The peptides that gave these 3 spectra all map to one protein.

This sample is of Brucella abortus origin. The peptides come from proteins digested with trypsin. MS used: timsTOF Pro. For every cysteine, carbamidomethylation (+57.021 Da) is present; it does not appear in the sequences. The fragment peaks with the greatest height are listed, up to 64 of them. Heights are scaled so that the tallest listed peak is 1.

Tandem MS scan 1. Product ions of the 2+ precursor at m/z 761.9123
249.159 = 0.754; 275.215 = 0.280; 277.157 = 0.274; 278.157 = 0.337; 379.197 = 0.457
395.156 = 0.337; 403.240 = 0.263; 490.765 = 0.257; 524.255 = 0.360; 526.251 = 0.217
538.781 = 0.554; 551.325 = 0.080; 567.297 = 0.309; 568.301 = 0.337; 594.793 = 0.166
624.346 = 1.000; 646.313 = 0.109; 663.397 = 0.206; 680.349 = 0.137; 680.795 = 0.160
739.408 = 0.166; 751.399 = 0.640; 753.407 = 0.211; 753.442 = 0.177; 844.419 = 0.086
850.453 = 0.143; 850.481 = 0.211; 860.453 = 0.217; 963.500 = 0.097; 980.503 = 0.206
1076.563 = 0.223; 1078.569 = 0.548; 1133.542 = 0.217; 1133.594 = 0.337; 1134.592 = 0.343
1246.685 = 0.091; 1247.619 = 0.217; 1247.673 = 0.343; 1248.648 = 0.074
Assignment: YILGPEVAEFEKK 0.99
Marked peaks:
a2	249.159
b2	277.157
internal-PEVAE	526.251
y9++	538.781
y4	551.325
y10++	567.297
y5	680.349
y6	751.399
precursor-NH3++	753.407
y7	850.453
y9	1076.563
y10	1133.594
y10 M+1	1134.592
y11	1246.685

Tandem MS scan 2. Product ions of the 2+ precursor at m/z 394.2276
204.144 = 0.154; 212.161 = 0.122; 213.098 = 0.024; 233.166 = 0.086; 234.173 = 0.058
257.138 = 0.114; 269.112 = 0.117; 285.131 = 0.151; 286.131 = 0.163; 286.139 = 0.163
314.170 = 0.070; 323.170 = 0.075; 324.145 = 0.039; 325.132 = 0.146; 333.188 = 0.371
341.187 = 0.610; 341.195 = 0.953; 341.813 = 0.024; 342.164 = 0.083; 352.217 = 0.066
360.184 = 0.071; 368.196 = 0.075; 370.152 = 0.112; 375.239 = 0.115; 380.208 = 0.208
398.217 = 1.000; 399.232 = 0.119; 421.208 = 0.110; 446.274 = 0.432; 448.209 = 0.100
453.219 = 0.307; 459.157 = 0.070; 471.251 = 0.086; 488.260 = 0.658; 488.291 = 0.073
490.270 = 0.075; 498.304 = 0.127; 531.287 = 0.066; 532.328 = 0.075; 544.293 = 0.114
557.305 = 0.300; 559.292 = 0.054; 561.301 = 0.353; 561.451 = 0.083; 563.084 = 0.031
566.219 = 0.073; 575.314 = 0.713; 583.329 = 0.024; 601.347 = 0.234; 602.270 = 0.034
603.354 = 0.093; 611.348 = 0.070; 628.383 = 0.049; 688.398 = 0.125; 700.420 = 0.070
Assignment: SVLFHGK 0.95
Marked peaks:
y3	341.195
y4	488.260
y5	601.347
y6	700.420

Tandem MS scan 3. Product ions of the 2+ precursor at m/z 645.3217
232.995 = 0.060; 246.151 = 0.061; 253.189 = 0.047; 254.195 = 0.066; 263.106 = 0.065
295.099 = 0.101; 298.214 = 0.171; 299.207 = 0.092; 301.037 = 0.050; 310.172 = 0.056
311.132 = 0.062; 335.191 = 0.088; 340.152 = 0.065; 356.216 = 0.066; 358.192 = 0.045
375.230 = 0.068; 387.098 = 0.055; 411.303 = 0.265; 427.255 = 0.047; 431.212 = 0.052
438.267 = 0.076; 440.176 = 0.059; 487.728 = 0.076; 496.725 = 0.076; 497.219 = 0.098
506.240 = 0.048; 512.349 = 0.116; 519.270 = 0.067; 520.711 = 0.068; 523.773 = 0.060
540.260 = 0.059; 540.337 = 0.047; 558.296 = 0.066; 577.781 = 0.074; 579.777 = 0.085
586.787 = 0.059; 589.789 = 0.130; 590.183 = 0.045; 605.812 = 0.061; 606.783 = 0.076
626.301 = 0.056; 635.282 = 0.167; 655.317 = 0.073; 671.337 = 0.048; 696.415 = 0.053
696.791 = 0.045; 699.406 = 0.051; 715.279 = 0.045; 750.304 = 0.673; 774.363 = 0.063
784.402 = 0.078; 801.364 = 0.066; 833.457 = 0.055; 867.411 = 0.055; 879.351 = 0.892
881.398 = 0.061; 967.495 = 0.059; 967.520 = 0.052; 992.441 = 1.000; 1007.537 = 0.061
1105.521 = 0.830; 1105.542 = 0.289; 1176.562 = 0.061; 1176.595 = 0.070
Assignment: LAILEDEMEAR 0.99
Marked peaks:
b3	298.214
internal-ILE	356.216
b4	411.303
internal-AILE	427.255
y7++	440.176
y8++	496.725
y4	506.240
b5	540.337
y10-H2O++	579.777
y5	635.282
y6	750.304
b7	784.402
y7	879.351
y8	992.441
y9	1105.521
y10	1176.562

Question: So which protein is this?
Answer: DegT/DnrJ/EryC1/StrS family protein (BruAb1_1588, Q57BS1).

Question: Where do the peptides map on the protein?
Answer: YILGPEVAEFEKK (30-42), SVLFHGK (215-221), LAILEDEMEAR (249-259).

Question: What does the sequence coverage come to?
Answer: Residue count: 31 covered of 374 total (8%).